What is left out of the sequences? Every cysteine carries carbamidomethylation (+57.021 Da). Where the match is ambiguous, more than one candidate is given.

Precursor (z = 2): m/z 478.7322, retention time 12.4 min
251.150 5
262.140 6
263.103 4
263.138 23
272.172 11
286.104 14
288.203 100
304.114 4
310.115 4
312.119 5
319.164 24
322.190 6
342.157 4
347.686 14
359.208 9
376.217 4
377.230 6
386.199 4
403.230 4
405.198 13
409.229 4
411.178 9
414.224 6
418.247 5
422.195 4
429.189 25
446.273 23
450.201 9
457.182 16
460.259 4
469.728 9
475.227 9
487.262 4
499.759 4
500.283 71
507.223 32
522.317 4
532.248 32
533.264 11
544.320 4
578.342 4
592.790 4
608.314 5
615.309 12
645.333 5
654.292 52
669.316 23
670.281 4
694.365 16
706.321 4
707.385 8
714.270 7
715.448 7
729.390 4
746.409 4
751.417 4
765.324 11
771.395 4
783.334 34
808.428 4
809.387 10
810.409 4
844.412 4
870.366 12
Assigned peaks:
y2 288.20
y3 403.23
y4 500.28
y6 694.37
y6(2+) 347.69
y7 809.39
y7(2+) 405.20
b2 263.10
b4 457.18
y3-17 386.20
a4 429.19
parent-18(2+) 469.73
internal DGH 310.12
Assignment: FDGHPDLR
Confidence: near certain
Formula: C42H61N13O13; Theoretical neutral mass: 955.4512 Da; Error: -1.4 ppm; From protein: NADH-quinone oxidoreductase subunit C (nuoC, A0A4Y6CT84); Organism: Myxococcus xanthus; Precursor neutral mass: 955.450 Da
Probable co-eluting peptide: SSEFGMGDK (2+, m/z 479.20): y2 262.14, b3 304.11, y3 319.16, y4 450.20, y5 507.22, y6 654.29, y7 783.33, y8 870.37

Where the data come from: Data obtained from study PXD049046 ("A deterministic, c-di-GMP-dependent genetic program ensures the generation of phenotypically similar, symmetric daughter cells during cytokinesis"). The sample was sourced from Myxococcus xanthus. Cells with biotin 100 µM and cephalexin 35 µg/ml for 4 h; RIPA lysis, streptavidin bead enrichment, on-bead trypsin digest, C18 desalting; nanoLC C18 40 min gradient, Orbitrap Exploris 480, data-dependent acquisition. The sample: material: cells; treatment: biotin 100 µM and cephalexin 35 µg/ml; time: 4 h; medium: 1% CTT liquid medium; extract: streptavidin enrichment of biotinylated proteins, on-bead tryptic digest. Protein cleavage by trypsin. Acquired on Orbitrap Exploris 480 with HCD.